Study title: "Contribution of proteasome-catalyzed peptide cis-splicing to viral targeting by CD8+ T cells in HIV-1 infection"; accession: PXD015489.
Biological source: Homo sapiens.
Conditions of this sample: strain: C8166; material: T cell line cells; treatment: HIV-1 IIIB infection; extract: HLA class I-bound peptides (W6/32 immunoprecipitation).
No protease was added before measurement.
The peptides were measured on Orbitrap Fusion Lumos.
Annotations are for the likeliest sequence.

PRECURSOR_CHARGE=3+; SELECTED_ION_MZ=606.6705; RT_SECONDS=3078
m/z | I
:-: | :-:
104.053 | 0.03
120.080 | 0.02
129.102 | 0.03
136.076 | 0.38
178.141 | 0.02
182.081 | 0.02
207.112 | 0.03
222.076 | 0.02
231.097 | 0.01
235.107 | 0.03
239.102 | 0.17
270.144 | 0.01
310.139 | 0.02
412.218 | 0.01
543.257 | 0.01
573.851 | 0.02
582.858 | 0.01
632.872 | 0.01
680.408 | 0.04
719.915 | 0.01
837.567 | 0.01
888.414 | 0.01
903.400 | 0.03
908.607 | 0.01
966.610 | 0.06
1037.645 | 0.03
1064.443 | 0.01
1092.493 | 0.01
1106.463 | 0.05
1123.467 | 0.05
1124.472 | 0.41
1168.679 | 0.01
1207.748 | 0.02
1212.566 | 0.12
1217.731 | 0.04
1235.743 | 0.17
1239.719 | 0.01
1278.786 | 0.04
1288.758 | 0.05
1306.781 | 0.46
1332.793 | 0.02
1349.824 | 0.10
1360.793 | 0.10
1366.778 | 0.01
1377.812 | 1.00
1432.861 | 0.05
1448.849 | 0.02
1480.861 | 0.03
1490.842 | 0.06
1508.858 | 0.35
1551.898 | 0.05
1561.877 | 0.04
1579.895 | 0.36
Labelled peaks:
1377.812 b13
1306.781 b12
136.076 imm. Y
1579.895 b15
1508.858 b14
239.102 y2
1235.743 b11
1360.793 b13-NH3
1349.824 a13
1490.842 b14-H2O
966.610 b8
1551.898 a15
1561.877 b15-H2O
1278.786 a12
1217.731 b11-H2O
680.408 b13-H2O^2
1480.861 a14
207.112 internal AY-CO
104.053 imm. M
235.107 internal AY
1207.748 a11
573.851 b10-H2O^2
310.139 y3
412.218 internal PTAAA
582.858 b10^2
837.567 b7
270.144 internal PTA
543.257 internal PTAAAM
Peptide matches:
  KILRVINEPTAAAMAYG (0.99)
Modifications: none | Calculated monoisotopic mass: 1816.9869 Da | Mass error: +1.5 ppm | Share of listed intensity explained: 78% | Protein's organism: Homo sapiens | Neutral mass: 1816.990 Da | Residues whose order the peaks leave open: K1-N7, P9-T10, Y16-G17